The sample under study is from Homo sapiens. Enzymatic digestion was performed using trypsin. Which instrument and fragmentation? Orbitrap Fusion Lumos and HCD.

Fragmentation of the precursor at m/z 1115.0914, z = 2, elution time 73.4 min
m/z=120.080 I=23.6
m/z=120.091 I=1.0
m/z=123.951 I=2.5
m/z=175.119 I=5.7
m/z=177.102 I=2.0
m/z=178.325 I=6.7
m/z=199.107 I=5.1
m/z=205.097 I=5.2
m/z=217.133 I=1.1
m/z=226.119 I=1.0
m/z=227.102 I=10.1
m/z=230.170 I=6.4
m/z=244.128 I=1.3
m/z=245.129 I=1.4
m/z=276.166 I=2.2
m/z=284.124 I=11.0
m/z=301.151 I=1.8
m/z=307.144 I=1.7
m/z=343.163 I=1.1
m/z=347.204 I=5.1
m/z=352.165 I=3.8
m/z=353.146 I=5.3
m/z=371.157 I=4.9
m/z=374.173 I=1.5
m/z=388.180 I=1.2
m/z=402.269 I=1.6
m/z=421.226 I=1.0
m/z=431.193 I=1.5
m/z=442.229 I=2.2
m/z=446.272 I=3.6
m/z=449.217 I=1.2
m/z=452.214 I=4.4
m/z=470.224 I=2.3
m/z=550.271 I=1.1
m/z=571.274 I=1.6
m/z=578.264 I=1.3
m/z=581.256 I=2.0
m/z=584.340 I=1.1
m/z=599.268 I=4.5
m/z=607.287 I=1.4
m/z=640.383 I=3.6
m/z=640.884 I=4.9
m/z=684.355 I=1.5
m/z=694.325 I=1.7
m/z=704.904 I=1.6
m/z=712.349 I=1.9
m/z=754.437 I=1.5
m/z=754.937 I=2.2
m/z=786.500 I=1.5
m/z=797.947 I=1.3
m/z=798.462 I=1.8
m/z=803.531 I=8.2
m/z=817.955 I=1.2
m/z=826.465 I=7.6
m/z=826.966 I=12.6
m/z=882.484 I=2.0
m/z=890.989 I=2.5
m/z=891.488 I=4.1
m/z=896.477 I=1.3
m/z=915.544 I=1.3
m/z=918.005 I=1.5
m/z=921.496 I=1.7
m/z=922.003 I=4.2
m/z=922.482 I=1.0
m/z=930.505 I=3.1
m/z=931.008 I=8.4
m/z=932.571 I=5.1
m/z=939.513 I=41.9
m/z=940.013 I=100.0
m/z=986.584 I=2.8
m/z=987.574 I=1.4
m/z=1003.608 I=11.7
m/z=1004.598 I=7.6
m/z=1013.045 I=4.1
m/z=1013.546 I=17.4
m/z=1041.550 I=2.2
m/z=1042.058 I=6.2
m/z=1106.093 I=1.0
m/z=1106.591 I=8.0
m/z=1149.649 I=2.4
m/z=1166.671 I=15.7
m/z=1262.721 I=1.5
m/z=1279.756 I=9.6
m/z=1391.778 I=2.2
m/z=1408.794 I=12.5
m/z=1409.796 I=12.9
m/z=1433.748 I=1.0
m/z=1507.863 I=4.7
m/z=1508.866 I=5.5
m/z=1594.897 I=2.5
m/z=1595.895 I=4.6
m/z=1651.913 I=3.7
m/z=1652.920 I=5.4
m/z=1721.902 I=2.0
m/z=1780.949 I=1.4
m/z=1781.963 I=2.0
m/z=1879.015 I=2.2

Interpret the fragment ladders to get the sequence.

Precursor m/z 1115.0914 at 2+ works out to 2228.168 Da neutral mass.

Here is the y series, read from the C-terminus and starting from water plus a proton (19.018):
y1 175.119: +156.101 = R
y2 276.166: +101.047 = T
y3 347.204: +71.038 = A
y4 446.272: +99.068 = V
y5 803.531: +357.259 = K(+229.16)
y6 932.571: +129.040 = E
y7 1003.608: +71.037 = A
y8 1166.671: +163.063 = Y
y9 1279.756: +113.085 = L/I
y10 1408.794: +129.038 = E
y11 1507.863: +99.069 = V
y12 1594.897: +87.034 = S
y13 1651.913: +57.016 = G
y14 1780.949: +129.036 = E
From the final y ion to the whole peptide (MH+): 448.23 = a stretch of undetermined residues

b ions, from the N-terminus, starting at a proton (1.007):
b2 205.097: +204.090 = possibly F + G (order not shown)
b3 352.165: +147.068 = F
b4 449.217: +97.052 = P
b5 578.264: +129.047 = E

Result: (204.090 Da)FPEGSVELYAEK(tmt)VATR, incomplete where a mass is shown. Each L may be isoleucine.

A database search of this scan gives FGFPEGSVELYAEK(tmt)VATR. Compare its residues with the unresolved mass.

204.090 Da is FG, whose residues add up to 204.090.
Whole peptide: calculated 2228.168 Da, measured 2228.168.

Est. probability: 99%
Matched peaks:
120.080,imm. F
175.119,y1
177.102,a2
199.107,int. PE-CO
205.097,b2
217.133,int. FP-CO
226.119,int. GSV-H2O
227.102,int. PE
230.170,whole tag
244.128,int. GSV
245.129,int. FP
276.166,y2
284.124,int. PEG
347.204,y3
352.165,b3
371.157,int. PEGS
374.173,int. FPE
421.226,a4
431.193,int. GFPE
446.272,y4
449.217,b4
470.224,int. PEGSV
578.264,b5
599.268,int. PEGSVE
640.383,y9^2
640.884,y9^2 M+1
704.904,y10^2
754.437,y11^2
754.937,y11^2 M+1
786.500,y5-NH3
797.947,y12^2
803.531,y5
817.955,y13-NH3^2
826.465,y13^2
826.966,y13^2 M+1
890.989,y14^2
891.488,y14^2 M+1
915.544,y6-NH3
930.505,y15-H2O^2
931.008,y15-NH3^2
932.571,y6
939.513,y15^2
986.584,y7-NH3
1003.608,y7
1013.045,y16^2
1041.550,y17^2
1106.093,precursor-H2O^2
1149.649,y8-NH3
1166.671,y8
1262.721,y9-NH3
1279.756,y9
1391.778,y10-NH3
1408.794,y10
1409.796,y10 M+1
1507.863,y11
1508.866,y11 M+1
1594.897,y12
1595.895,y12 M+1
1651.913,y13
1652.920,y13 M+1
1780.949,y14
1781.963,y14 M+1